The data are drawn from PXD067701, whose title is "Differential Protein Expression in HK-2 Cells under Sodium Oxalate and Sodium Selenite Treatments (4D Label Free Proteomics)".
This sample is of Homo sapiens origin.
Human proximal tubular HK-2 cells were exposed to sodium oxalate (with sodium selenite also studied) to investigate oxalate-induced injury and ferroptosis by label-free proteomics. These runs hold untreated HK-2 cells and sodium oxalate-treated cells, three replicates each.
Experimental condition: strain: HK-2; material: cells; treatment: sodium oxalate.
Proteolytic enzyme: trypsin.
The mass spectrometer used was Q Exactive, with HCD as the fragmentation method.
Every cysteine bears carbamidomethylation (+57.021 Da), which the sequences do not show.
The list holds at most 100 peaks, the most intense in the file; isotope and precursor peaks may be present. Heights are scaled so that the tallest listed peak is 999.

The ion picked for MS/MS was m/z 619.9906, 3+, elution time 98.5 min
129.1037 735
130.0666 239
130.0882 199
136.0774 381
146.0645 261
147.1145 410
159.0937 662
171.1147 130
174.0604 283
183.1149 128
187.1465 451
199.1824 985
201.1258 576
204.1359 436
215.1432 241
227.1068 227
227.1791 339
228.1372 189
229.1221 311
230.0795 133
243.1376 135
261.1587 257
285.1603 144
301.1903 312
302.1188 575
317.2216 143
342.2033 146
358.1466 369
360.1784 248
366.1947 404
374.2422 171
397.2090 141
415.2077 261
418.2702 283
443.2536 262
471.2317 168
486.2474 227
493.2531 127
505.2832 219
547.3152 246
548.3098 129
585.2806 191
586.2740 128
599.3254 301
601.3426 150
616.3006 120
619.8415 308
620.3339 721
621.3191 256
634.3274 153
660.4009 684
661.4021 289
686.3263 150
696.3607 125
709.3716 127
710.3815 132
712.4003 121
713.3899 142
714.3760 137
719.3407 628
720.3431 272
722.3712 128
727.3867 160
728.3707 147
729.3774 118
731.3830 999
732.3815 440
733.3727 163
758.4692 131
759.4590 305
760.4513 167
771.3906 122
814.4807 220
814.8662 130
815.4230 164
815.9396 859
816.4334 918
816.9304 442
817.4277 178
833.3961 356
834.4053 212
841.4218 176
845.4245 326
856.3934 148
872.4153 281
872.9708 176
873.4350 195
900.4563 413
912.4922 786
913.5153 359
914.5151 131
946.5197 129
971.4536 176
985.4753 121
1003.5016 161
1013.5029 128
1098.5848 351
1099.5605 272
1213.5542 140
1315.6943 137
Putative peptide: (ac)-MQLKPMEINPEMLNK
ID confidence: confident
Calculated mass: 1856.9198 Da; Share of listed intensity explained: 21%; Cleavages seen: 11 of 14; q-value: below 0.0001; Protein match: Ubiquitin carboxyl-terminal hydrolase isozyme L1 (UCHL1, P09936); Location: 1-15; Protein's organism: Homo sapiens; Neutral mass: 1856.950 Da
Peak labels:
  129.1037 y1-H2O
  130.0882 y1-NH3
  146.0645 a1
  147.1145 y1
  174.0604 b1
  261.1587 y2
  302.1188 b2
  366.1947 y6^2
  374.2422 y3
  415.2077 b3
  505.2832 y4
  634.3274 y5
  722.3712 y12^2
  731.3830 y6
  732.3815 y6 M+1
  771.3906 b6
  845.4245 y7
  1013.5029 b8